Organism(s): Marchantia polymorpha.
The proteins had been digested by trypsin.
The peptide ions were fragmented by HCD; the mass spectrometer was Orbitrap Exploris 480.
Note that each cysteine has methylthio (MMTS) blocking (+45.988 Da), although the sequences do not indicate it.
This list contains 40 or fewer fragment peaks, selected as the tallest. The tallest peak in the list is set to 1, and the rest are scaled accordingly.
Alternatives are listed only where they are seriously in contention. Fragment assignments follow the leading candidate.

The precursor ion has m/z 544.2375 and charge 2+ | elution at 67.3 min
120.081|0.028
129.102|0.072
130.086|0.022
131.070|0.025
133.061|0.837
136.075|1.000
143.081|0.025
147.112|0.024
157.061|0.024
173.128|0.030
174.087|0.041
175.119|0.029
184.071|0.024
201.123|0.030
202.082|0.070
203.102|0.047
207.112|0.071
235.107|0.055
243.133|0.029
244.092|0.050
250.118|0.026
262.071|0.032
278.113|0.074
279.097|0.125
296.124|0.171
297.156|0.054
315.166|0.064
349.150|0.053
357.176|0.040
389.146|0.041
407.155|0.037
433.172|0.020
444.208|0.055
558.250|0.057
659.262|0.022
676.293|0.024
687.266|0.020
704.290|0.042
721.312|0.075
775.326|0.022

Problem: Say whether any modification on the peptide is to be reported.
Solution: Nope.

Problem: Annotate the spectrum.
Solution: y(1) at 133.061, y(2) at 296.124, b(2) at 202.082, b(3) at 315.166, b(4) at 444.208, b(5) at 558.250, b(6) at 721.312, y(2)-H2O at 278.113, y(2)-NH3 at 279.097, y(3)-H2O at 349.150, b(2)-H2O at 184.071, b(3)-H2O at 297.156, b(6)-NH3 at 704.290, b(7)-NH3 at 775.326, a(2) at 174.087, int(SL-CO) at 173.128, int(SL) at 201.123, int(YA-CO) at 207.112, int(YA) at 235.107, int(LE) at 243.133, int(EN) at 244.092, int(LEN) at 357.176, int(ENY-H2O) at 389.146, int(ENY) at 407.155, Imm-Y at 136.075

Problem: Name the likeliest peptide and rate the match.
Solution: NSLENYAYN (99%)